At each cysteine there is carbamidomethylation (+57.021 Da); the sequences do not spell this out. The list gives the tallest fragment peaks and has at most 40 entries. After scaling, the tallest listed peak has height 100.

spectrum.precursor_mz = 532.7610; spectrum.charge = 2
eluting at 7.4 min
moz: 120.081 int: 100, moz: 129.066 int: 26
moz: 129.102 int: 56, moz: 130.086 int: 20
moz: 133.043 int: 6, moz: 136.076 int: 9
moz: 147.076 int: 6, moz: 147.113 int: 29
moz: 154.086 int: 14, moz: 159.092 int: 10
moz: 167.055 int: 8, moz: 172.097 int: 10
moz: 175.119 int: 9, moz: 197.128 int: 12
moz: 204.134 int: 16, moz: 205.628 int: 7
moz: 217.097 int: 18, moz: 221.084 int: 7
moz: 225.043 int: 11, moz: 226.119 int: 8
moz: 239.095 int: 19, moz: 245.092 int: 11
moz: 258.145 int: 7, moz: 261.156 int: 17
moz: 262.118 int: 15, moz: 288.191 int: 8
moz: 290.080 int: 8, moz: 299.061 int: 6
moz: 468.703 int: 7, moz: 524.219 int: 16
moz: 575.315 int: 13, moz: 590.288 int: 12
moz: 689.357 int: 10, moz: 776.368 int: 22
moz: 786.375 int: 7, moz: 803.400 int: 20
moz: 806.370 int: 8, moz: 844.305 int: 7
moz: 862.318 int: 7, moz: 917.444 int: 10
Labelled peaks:
- 147.113: y1 +K
- 261.156: y2 +N
- 575.315: y5 +SNL
- 689.357: y6 +N
- 803.400: y7 +N
- 917.444: y8 +N
- 262.118: b2 +FN
- 129.102: y1-H2O
- 130.086: y1-NH3
- 786.375: y7-NH3
- 245.092: b2-NH3
- 120.081: immonium F
Best match: FNNNSNLNK
Chance of being right: 99%
Modified residues: none
Molecular formula: C44H69N15O16
Intensity explained: 50%
Source protein: Zinc finger protein 840 (ZNF840P, A6NDX5)
Residues: 482-490
Taxon: Homo sapiens
Measured neutral mass: 1063.507 Da
Order not fixed by the main ion series: S5-L7

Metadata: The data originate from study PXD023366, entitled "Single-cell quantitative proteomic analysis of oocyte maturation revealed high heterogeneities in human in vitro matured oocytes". Organism(s): Homo sapiens. Proteins were subjected to digestion with trypsin. The fragmentation method was HCD, and the measurements were made on Q Exactive HF.